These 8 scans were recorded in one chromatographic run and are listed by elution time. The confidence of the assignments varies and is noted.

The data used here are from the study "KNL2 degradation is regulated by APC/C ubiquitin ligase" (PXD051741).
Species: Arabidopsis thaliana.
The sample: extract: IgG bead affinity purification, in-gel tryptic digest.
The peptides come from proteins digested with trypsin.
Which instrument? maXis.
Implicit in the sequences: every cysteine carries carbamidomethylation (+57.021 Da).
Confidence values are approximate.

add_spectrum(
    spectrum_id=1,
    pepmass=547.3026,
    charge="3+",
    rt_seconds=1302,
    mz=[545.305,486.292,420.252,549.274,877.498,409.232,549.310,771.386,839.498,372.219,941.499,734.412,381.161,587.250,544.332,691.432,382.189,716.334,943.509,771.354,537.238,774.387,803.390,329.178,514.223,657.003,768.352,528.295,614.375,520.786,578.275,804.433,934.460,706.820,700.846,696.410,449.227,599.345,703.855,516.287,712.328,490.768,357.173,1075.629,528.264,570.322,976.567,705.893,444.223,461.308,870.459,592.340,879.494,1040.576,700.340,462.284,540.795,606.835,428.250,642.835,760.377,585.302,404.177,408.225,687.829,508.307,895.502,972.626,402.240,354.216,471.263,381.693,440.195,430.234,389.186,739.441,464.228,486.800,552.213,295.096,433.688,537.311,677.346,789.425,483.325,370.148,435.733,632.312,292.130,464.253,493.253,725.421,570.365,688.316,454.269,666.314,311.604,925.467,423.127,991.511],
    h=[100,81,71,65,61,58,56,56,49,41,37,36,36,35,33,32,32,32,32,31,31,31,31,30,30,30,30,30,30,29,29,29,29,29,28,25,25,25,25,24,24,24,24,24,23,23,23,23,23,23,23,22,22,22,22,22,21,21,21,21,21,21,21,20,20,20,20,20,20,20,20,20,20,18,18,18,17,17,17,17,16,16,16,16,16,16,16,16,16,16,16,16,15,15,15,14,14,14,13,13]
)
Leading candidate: TASGIAVVAVM(+15.99)SKPHR 90%
Peaks accounted for: {"y3": 409.232, "y6": 771.386, "y7": 870.459, "y7²⁺": 435.733, "y8": 941.499, "y9": 1040.576, "y9²⁺": 520.786, "y10²⁺": 570.322, "y14²⁺": 734.412, "b5": 430.234, "y8-CH4SO": 877.498, "y9-CH4SO": 976.567}

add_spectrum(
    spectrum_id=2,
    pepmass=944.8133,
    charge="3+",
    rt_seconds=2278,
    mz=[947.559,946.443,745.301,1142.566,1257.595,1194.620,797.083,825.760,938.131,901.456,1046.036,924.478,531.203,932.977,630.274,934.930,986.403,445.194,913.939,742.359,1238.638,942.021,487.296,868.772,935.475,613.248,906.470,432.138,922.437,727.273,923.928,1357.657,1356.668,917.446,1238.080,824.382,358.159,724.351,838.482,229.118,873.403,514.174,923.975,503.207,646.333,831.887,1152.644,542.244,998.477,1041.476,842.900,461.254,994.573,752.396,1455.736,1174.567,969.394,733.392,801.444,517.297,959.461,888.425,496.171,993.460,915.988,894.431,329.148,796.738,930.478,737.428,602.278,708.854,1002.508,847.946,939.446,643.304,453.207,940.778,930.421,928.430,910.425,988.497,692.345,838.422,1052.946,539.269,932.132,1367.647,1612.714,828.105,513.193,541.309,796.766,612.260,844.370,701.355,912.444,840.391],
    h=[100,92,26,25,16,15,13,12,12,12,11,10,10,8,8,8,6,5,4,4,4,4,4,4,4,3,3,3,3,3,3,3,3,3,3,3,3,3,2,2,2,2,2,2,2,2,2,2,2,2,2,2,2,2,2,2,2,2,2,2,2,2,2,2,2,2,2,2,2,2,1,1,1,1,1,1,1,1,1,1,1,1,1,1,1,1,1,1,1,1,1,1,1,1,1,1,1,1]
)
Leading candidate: DLESPTVSTAHTGAAGGGAASGVTHLGVVGR 90%
Peaks accounted for: {"y5": 487.296, "y7": 737.428, "y8": 838.482, "y10": 994.573, "y11²⁺": 541.309, "y12": 1152.644, "y17²⁺": 733.392, "y20²⁺": 847.946, "y23²⁺": 1002.508, "y24²⁺": 1046.036, "y27²⁺": 1194.620, "y28³⁺": 825.760, "y29³⁺": 868.772, "y30³⁺": 906.470, "b2": 229.118, "b3": 358.159, "b4": 445.194, "b5": 542.244, "b7": 742.359, "b14": 1367.647, "b7-H2O": 724.351, "b9-H2O": 912.444, "b19-H2O²⁺": 831.887, "b22-H2O²⁺": 939.446}

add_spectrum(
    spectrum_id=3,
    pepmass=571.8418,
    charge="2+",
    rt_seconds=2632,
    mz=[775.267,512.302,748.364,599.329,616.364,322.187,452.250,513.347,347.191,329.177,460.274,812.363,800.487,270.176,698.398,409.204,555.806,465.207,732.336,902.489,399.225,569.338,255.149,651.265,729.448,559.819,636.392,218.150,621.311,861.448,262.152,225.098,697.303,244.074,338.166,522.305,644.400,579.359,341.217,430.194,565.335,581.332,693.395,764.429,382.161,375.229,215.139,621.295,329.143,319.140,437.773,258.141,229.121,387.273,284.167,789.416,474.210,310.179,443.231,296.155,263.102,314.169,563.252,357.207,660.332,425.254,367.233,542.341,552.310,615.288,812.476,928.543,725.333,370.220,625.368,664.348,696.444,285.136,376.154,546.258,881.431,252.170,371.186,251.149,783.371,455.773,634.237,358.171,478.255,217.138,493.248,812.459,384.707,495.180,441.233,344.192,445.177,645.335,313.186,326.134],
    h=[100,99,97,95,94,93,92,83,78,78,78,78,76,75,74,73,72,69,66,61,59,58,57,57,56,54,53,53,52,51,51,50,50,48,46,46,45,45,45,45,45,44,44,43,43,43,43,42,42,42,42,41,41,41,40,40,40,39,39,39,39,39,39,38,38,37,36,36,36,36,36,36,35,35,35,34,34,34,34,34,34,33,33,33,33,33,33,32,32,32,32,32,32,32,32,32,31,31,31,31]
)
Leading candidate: TLQALGVLEAK 90%
Peaks accounted for: {"y2": 218.150, "y3": 347.191, "y4": 460.274, "y6": 616.364, "y7": 729.448, "y8": 800.487, "y9": 928.543, "b2": 215.139, "y9-H2O²⁺": 455.773}

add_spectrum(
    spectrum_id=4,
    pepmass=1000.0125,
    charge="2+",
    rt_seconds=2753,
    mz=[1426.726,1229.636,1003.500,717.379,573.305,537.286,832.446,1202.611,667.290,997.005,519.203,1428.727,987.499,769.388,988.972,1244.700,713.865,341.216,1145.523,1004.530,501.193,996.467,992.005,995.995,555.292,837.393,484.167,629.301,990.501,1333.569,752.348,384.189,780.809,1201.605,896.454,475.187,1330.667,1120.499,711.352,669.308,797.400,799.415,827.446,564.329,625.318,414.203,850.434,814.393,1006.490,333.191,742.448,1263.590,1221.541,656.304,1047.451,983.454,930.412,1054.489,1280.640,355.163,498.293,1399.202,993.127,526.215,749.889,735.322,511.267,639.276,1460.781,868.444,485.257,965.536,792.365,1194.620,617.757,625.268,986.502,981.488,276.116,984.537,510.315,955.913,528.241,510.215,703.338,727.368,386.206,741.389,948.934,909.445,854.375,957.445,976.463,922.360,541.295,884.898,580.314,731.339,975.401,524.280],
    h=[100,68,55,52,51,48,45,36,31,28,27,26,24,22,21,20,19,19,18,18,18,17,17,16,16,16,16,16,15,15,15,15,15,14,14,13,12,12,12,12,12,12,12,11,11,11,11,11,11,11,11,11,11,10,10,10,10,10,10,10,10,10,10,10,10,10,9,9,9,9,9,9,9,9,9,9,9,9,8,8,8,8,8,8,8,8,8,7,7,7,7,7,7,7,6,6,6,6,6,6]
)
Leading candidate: WLTTAPGAPTTHWYQIR 90%
Peaks accounted for: {"y7": 1003.500, "y9": 1201.605, "y12": 1426.726, "y12²⁺": 713.865, "y15²⁺": 850.434, "b5": 573.305, "b7": 727.368, "y7-NH3": 986.502, "b5-H2O": 555.292}
Likely also present: QNGELNLPGSASLPSSGIEK/2 at m/z 999.51, with b6 656.304, y7 717.379, b7 769.388, y13 1229.636

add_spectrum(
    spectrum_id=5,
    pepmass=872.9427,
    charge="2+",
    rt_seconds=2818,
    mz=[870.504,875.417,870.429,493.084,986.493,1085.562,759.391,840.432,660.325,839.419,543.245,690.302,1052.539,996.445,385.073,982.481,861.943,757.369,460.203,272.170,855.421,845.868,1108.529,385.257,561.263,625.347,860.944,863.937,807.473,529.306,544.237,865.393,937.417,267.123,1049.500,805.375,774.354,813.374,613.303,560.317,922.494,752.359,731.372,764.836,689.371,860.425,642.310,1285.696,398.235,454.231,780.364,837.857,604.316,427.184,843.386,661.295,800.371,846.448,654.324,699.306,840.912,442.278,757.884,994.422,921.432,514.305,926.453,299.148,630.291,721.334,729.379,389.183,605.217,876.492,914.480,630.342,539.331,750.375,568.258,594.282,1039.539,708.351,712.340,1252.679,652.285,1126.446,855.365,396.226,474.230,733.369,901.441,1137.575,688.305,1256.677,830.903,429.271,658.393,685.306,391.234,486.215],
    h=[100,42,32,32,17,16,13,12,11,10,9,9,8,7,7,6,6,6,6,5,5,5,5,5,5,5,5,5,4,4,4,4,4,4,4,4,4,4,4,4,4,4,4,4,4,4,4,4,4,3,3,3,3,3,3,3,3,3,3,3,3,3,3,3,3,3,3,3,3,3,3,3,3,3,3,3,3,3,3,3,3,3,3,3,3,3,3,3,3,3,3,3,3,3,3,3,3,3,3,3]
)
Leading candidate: SKDESLVDPLM(+15.99)ELPR 90%
Peaks accounted for: {"y2": 272.170, "y3": 385.257, "y4": 514.305, "y8": 986.493, "y9": 1085.562, "y11": 1285.696, "b4": 460.203, "b6": 660.325, "b7": 759.391, "y7-CH4SO": 807.473, "b6-H2O": 642.310, "prec-H2O²⁺": 863.937}

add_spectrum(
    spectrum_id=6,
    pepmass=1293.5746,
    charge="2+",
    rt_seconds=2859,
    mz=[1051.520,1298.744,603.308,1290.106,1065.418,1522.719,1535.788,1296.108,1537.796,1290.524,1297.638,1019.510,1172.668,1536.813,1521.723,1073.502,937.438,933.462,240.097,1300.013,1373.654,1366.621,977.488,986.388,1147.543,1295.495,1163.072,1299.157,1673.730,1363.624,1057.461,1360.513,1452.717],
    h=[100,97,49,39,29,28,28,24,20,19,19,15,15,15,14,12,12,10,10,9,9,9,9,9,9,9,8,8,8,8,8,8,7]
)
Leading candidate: EGFNPSM(+15.99)ASQPGQDFSSSLPTETR 60%
Peaks accounted for: {"y5": 603.308, "y9": 977.488, "y14": 1521.723, "b10": 1065.418}

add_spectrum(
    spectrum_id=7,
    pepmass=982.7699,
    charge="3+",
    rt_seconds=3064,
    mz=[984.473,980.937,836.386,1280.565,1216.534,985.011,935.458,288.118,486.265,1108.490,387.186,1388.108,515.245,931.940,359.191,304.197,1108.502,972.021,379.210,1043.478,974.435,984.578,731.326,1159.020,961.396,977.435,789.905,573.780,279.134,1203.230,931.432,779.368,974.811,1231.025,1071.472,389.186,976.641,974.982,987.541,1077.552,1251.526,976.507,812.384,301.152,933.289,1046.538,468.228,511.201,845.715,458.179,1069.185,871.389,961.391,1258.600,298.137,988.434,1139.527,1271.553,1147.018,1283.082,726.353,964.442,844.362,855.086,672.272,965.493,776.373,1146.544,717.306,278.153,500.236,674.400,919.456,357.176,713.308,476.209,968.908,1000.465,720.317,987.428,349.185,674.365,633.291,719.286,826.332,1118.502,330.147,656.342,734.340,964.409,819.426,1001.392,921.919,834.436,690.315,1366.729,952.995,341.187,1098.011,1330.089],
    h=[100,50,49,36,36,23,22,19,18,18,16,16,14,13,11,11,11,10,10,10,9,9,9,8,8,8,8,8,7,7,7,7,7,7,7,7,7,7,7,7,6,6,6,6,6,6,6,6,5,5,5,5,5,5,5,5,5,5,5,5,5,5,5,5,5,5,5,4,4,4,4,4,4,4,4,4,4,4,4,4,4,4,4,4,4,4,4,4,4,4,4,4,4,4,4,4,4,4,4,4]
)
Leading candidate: TADVQDTMIEEDDITHEAPSFDPNQK 90%
Peaks accounted for: {"y4": 486.265, "y5²⁺": 301.152, "y16²⁺": 921.919, "y19²⁺": 1108.490, "y20²⁺": 1159.020, "y21²⁺": 1216.534, "y22²⁺": 1280.565, "y23²⁺": 1330.089, "b3": 288.118, "b4": 387.186, "b5": 515.245, "b7": 731.326, "b22²⁺": 1231.025, "y17-H2O²⁺": 977.435, "y22-H2O²⁺": 1271.553, "b7-H2O": 713.308, "b8-H2O": 844.362, "a4": 359.191}

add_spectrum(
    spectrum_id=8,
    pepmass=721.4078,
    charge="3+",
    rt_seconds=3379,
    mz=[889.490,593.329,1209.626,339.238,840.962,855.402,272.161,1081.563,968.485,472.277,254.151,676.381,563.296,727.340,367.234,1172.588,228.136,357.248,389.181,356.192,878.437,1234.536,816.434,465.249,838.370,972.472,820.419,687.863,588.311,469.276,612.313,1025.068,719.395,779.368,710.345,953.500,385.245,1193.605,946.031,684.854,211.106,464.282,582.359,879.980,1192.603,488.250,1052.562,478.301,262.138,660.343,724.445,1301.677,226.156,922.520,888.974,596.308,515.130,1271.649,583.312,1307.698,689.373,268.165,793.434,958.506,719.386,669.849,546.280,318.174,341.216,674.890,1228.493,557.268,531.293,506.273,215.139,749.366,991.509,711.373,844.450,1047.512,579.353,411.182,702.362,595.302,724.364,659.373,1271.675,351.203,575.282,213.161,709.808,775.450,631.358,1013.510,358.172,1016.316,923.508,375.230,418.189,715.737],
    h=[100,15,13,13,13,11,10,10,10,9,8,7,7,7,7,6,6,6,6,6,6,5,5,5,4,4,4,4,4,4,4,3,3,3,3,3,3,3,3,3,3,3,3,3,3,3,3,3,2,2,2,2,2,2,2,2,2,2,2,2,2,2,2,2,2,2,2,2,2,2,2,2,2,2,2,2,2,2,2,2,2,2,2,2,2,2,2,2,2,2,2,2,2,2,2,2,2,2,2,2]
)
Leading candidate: LGTLPPGLITFYSTTKPLDK 99%
Peaks accounted for: {"y2": 262.138, "y4": 472.277, "y8": 889.490, "y9": 1052.562, "y15²⁺": 840.962, "y17²⁺": 946.031, "y19²⁺": 1025.068, "b3": 272.161, "b4": 385.245, "b6": 579.353, "y5-H2O": 582.359, "b3-H2O": 254.151, "b4-H2O": 367.234, "b5-H2O": 464.282, "a4": 357.248, "prec-NH3³⁺": 715.737, "int. PGL": 268.165, "int. KPL": 339.238, "int. PPGLI": 478.301}